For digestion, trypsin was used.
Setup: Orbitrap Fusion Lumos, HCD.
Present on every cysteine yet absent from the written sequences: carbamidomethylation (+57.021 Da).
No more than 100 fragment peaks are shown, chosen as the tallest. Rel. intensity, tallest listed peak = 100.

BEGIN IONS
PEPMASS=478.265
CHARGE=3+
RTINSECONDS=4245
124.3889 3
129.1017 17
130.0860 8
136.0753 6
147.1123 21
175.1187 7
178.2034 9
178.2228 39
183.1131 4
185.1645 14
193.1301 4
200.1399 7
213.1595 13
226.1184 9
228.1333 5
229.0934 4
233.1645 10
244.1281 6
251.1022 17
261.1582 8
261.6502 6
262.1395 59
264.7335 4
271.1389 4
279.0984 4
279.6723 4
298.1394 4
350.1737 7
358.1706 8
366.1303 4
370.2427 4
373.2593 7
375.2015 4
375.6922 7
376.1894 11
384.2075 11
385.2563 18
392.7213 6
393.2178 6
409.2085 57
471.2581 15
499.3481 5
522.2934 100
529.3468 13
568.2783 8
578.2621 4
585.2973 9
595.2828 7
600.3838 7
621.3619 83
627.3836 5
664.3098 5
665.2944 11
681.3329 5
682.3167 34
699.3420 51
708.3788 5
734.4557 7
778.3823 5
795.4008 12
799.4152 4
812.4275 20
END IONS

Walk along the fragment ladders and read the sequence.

The precursor, m/z 478.265 with charge state 3+, has neutral mass 1431.773 Da.

Reading the y ions from the C-terminus, with water plus a proton (19.018) as the start:
y1 147.1123: +128.0945 = K
y2 262.1395: +115.0272 = D
y3 409.2085: +147.0690 = F
y4 522.2934: +113.0849 = L/I
y5 621.3619: +99.0685 = V
Subtract the last y ion from the whole peptide (MH+): 811.42 = a gap that this step does not resolve

Stepping through the b ions from the N-terminus, beginning from a proton (1.007):
b ion 358.1706: +357.1633 = a gap that this step does not resolve
b ion 471.2581: +113.0875 = L/I
b ion 585.2973: +114.0392 = N
b ion 699.3420: +114.0447 = N
b ion 812.4275: +113.0855 = L/I

That gives [gap 357.1633]LNNLVLFDK; these steps do not settle the rest. Mass does not tell L from I, so L stands for either.

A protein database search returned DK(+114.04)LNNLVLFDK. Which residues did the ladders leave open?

The gap of 357.1633 is DK(+114.04), calculated 357.165.
Its calculated mass is 1431.772 Da, and the precursor gives 1431.773.

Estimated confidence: 99%
Marked peaks: 147.1123 y1, 262.1395 y2, 409.2085 y3, 522.2934 y4, 261.6502 y4^2, 621.3619 y5, 358.1706 b2, 471.2581 b3, 585.2973 b4, 699.3420 b5, 350.1737 b5^2, 812.4275 b6, 129.1017 y1-H2O, 130.0860 y1-NH3, 244.1281 y2-H2O, 568.2783 b4-NH3, 681.3329 b5-H2O, 682.3167 b5-NH3, 795.4008 b6-NH3, 185.1645 int LV-CO, 200.1399 int LN-CO, 213.1595 int LV, 228.1333 int LN, 229.0934 int NN, 233.1645 int LF-CO, 261.1582 int LF, 376.1894 int LFD